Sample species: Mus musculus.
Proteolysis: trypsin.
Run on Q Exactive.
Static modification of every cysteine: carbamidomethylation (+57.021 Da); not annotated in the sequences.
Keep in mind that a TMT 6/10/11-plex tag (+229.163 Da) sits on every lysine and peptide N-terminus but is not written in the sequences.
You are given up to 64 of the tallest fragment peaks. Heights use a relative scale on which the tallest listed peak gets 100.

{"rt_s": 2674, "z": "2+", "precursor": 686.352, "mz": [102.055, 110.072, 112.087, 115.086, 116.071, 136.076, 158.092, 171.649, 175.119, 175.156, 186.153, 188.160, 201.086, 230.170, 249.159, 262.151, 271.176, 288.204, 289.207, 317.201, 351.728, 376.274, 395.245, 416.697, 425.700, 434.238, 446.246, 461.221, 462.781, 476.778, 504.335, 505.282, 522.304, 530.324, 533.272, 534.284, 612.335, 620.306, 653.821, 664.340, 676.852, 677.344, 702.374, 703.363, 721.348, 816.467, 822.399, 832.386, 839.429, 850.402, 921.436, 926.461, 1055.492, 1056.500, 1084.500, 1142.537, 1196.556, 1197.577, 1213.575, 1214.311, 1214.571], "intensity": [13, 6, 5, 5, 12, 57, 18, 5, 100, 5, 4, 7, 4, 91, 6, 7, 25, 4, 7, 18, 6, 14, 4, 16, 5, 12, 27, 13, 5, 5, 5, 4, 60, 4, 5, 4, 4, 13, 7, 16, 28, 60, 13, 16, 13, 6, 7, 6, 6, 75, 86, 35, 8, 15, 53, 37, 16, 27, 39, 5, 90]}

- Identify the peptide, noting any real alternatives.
  SESSTEAYIR, almost certain

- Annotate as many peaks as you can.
  y1 at 175.12, y2 at 288.20, y4 at 522.30, y7 at 839.43, y8 at 926.46, y9 at 1055.49, b1 at 317.20, b2 at 446.25, b3 at 533.27, b4 at 620.31, b5 at 721.35, b6 at 850.40, b7 at 921.44, b8 at 1084.50, b9 at 1197.58, y1-NH3 at 158.09, y2-NH3 at 271.18, y3-NH3 at 434.24, y7-NH3 at 822.40, b6-H2O at 832.39, a1 at 289.21, a3 at 505.28, a8 at 1056.50, precursor-H2O 2+ at 677.34, EA internal at 201.09, imm(E) at 102.06, imm(R-NH3) at 112.09, imm(Y) at 136.08, intact tag at 230.17

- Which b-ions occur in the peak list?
  b1, b2, b3, b4, b5, b6, b7, b8 and b9.

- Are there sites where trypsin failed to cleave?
  No.

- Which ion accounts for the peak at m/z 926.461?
  The ion y8 accounts for m/z 926.461: the last 8 residues (SSTEAYIR), charge 1+.

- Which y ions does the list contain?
  y1, y2, y4, y7, y8 and y9.